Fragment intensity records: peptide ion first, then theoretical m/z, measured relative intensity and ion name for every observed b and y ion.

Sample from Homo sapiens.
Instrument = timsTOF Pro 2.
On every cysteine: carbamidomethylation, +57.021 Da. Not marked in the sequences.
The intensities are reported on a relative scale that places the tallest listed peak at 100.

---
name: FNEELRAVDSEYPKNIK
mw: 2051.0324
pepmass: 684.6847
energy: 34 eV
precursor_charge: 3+
data:
- {Mz: 1453.659, abundance: 27, annotation: "b12"}
- {Mz: 1290.596, abundance: 51, annotation: "b11"}
- {Mz: 1093.552, abundance: 28, annotation: "y9"}
- {Mz: 1074.521, abundance: 41, annotation: "b9"}
- {Mz: 978.525, abundance: 53, annotation: "y8"}
- {Mz: 959.495, abundance: 48, annotation: "b8"}
- {Mz: 953.471, abundance: 67, annotation: "b16^2+"}
- {Mz: 952.989, abundance: 52, annotation: "y16^2+"}
- {Mz: 896.929, abundance: 42, annotation: "b15^2+"}
- {Mz: 895.968, abundance: 28, annotation: "y15^2+"}
- {Mz: 891.493, abundance: 64, annotation: "y7"}
- {Mz: 860.426, abundance: 40, annotation: "b7"}
- {Mz: 831.446, abundance: 13, annotation: "y14^2+"}
- {Mz: 766.925, abundance: 100, annotation: "y13^2+"}
- {Mz: 762.451, abundance: 59, annotation: "y6"}
- {Mz: 710.383, abundance: 28, annotation: "y12^2+"}
- {Mz: 645.802, abundance: 29, annotation: "b11^2+"}
- {Mz: 599.388, abundance: 91, annotation: "y5"}
- {Mz: 581.280, abundance: 50, annotation: "b10^2+"}
- {Mz: 537.764, abundance: 71, annotation: "b9^2+"}
- {Mz: 502.335, abundance: 29, annotation: "y4"}
- {Mz: 489.766, abundance: 28, annotation: "y8^2+"}
- {Mz: 480.251, abundance: 56, annotation: "b8^2+"}
- {Mz: 446.250, abundance: 31, annotation: "y7^2+"}
- {Mz: 430.717, abundance: 58, annotation: "b7^2+"}
- {Mz: 391.161, abundance: 13, annotation: "b3"}
- {Mz: 381.729, abundance: 12, annotation: "y6^2+"}
- {Mz: 374.240, abundance: 43, annotation: "y3"}
- {Mz: 262.119, abundance: 56, annotation: "b2"}
- {Mz: 260.197, abundance: 43, annotation: "y2"}

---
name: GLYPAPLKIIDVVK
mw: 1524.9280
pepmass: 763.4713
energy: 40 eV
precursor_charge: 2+
data:
- {Mz: 1280.761, abundance: 21, annotation: "b12"}
- {Mz: 1192.766, abundance: 100, annotation: "y11"}
- {Mz: 1181.693, abundance: 15, annotation: "b11"}
- {Mz: 1095.714, abundance: 59, annotation: "y10"}
- {Mz: 1066.666, abundance: 38, annotation: "b10"}
- {Mz: 1024.677, abundance: 85, annotation: "y9"}
- {Mz: 927.624, abundance: 85, annotation: "y8"}
- {Mz: 814.540, abundance: 70, annotation: "y7"}
- {Mz: 686.445, abundance: 73, annotation: "y6"}
- {Mz: 573.361, abundance: 32, annotation: "y5"}
- {Mz: 502.266, abundance: 64, annotation: "b5"}
- {Mz: 460.277, abundance: 71, annotation: "y4"}
- {Mz: 431.229, abundance: 20, annotation: "b4"}
- {Mz: 345.250, abundance: 33, annotation: "y3"}
- {Mz: 334.176, abundance: 42, annotation: "b3"}

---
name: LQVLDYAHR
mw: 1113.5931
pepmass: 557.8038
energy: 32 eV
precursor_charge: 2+
data:
- {Mz: 1001.516, abundance: 23, annotation: "y8"}
- {Mz: 873.458, abundance: 67, annotation: "y7"}
- {Mz: 803.430, abundance: 27, annotation: "b7"}
- {Mz: 774.389, abundance: 74, annotation: "y6"}
- {Mz: 661.305, abundance: 100, annotation: "y5"}
- {Mz: 569.329, abundance: 61, annotation: "b5"}
- {Mz: 546.278, abundance: 47, annotation: "y4"}
- {Mz: 383.215, abundance: 18, annotation: "y3"}
- {Mz: 341.218, abundance: 41, annotation: "b3"}
- {Mz: 312.178, abundance: 40, annotation: "y2"}
- {Mz: 242.150, abundance: 24, annotation: "b2"}

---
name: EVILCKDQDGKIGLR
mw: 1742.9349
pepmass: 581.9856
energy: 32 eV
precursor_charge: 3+
data:
- {Mz: 1129.632, abundance: 23, annotation: "y10"}
- {Mz: 1001.537, abundance: 57, annotation: "y9"}
- {Mz: 886.510, abundance: 45, annotation: "y8"}
- {Mz: 758.452, abundance: 28, annotation: "y7"}
- {Mz: 758.419, abundance: 28, annotation: "y13^2+"}
- {Mz: 701.877, abundance: 92, annotation: "y12^2+"}
- {Mz: 645.335, abundance: 100, annotation: "y11^2+"}
- {Mz: 643.425, abundance: 30, annotation: "y6"}
- {Mz: 586.404, abundance: 23, annotation: "y5"}
- {Mz: 565.320, abundance: 36, annotation: "y10^2+"}
- {Mz: 501.272, abundance: 53, annotation: "y9^2+"}
- {Mz: 458.309, abundance: 22, annotation: "y4"}
- {Mz: 443.759, abundance: 27, annotation: "y8^2+"}
- {Mz: 345.224, abundance: 34, annotation: "y3"}
- {Mz: 342.202, abundance: 57, annotation: "b3"}
- {Mz: 229.118, abundance: 51, annotation: "b2"}

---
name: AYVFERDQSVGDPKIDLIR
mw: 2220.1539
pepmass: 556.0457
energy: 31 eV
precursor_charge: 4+
data:
- {Mz: 1009.474, abundance: 10, annotation: "b8"}
- {Mz: 854.546, abundance: 50, annotation: "y7"}
- {Mz: 757.493, abundance: 34, annotation: "y6"}
- {Mz: 629.398, abundance: 82, annotation: "y5"}
- {Mz: 516.314, abundance: 24, annotation: "y4"}
- {Mz: 427.777, abundance: 35, annotation: "y7^2+"}
- {Mz: 401.287, abundance: 100, annotation: "y3"}
- {Mz: 379.250, abundance: 95, annotation: "y6^2+"}
- {Mz: 288.203, abundance: 10, annotation: "y2"}
- {Mz: 235.108, abundance: 84, annotation: "b2"}

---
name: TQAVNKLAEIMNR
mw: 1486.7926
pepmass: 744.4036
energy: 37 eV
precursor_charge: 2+
data:
- {Mz: 1258.694, abundance: 49, annotation: "y11"}
- {Mz: 1088.588, abundance: 15, annotation: "y9"}
- {Mz: 846.450, abundance: 100, annotation: "y7"}
- {Mz: 733.366, abundance: 34, annotation: "y6"}
- {Mz: 662.329, abundance: 60, annotation: "y5"}
- {Mz: 514.262, abundance: 14, annotation: "b5"}
- {Mz: 301.151, abundance: 58, annotation: "b3"}

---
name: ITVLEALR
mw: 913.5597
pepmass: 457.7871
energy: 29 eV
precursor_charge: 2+
data:
- {Mz: 801.483, abundance: 52, annotation: "y7"}
- {Mz: 740.455, abundance: 8, annotation: "b7"}
- {Mz: 700.435, abundance: 61, annotation: "y6"}
- {Mz: 601.367, abundance: 100, annotation: "y5"}
- {Mz: 488.283, abundance: 54, annotation: "y4"}
- {Mz: 359.240, abundance: 41, annotation: "y3"}
- {Mz: 288.203, abundance: 28, annotation: "y2"}

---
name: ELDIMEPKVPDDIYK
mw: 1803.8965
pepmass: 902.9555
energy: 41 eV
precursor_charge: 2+
data:
- {Mz: 1562.777, abundance: 12, annotation: "y13"}
- {Mz: 1382.651, abundance: 11, annotation: "b12"}
- {Mz: 1334.666, abundance: 11, annotation: "y11"}
- {Mz: 1203.626, abundance: 45, annotation: "y10"}
- {Mz: 1074.583, abundance: 27, annotation: "y9"}
- {Mz: 1055.544, abundance: 47, annotation: "b9"}
- {Mz: 849.435, abundance: 24, annotation: "y7"}
- {Mz: 750.367, abundance: 11, annotation: "y6"}
- {Mz: 731.328, abundance: 12, annotation: "b6"}
- {Mz: 602.285, abundance: 12, annotation: "b5"}
- {Mz: 538.287, abundance: 100, annotation: "y4"}
- {Mz: 471.245, abundance: 26, annotation: "b4"}
- {Mz: 423.260, abundance: 66, annotation: "y3"}
- {Mz: 358.161, abundance: 11, annotation: "b3"}

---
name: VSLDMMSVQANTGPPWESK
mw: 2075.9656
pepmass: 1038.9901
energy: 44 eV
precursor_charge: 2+
data:
- {Mz: 1214.580, abundance: 95, annotation: "y11"}
- {Mz: 1015.484, abundance: 45, annotation: "y9"}
- {Mz: 800.394, abundance: 64, annotation: "y7"}
- {Mz: 764.332, abundance: 50, annotation: "b7"}
- {Mz: 743.372, abundance: 100, annotation: "y6"}

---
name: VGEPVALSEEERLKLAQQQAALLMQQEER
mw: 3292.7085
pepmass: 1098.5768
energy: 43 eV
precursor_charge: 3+
data:
- {Mz: 1504.795, abundance: 84, annotation: "y26^2+"}
- {Mz: 1316.663, abundance: 34, annotation: "y11"}
- {Mz: 1237.684, abundance: 34, annotation: "b23^2+"}
- {Mz: 1181.142, abundance: 44, annotation: "b22^2+"}
- {Mz: 1124.600, abundance: 38, annotation: "b21^2+"}
- {Mz: 1089.082, abundance: 91, annotation: "b20^2+"}
- {Mz: 933.446, abundance: 100, annotation: "y7"}
- {Mz: 820.362, abundance: 84, annotation: "y6"}
- {Mz: 689.321, abundance: 66, annotation: "y5"}
- {Mz: 553.298, abundance: 69, annotation: "b6"}

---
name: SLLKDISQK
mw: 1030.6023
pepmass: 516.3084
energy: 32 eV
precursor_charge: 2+
data:
- {Mz: 831.493, abundance: 85, annotation: "y7"}
- {Mz: 757.445, abundance: 56, annotation: "b7"}
- {Mz: 718.409, abundance: 37, annotation: "y6"}
- {Mz: 670.413, abundance: 55, annotation: "b6"}
- {Mz: 590.314, abundance: 95, annotation: "y5"}
- {Mz: 557.329, abundance: 82, annotation: "b5"}
- {Mz: 475.287, abundance: 87, annotation: "y4"}
- {Mz: 442.302, abundance: 21, annotation: "b4"}
- {Mz: 362.203, abundance: 100, annotation: "y3"}
- {Mz: 314.207, abundance: 47, annotation: "b3"}
- {Mz: 275.171, abundance: 19, annotation: "y2"}
- {Mz: 201.123, abundance: 61, annotation: "b2"}